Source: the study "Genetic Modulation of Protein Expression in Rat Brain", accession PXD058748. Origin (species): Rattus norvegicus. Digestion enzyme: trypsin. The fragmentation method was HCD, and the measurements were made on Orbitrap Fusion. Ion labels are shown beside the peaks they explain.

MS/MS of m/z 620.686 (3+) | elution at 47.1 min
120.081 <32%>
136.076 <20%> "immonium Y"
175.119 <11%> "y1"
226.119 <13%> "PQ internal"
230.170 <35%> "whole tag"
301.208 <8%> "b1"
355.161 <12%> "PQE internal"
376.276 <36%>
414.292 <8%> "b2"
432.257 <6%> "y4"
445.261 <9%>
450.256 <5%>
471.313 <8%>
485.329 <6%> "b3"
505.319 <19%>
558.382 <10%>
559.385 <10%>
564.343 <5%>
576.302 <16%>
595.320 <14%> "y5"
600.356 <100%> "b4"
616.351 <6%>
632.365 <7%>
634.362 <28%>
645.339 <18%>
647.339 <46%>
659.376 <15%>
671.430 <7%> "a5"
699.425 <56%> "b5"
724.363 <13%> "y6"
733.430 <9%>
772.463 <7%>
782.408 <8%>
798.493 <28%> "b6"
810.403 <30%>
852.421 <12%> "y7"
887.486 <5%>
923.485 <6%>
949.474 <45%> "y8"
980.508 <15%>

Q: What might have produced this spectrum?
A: [+229.1629]-ALADVVIPQEYGISR [almost certain, 99%]

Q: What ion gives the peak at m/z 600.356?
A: m/z 600.356 is assigned as b4, that is, the first 4 residues (ALAD), charge 1+.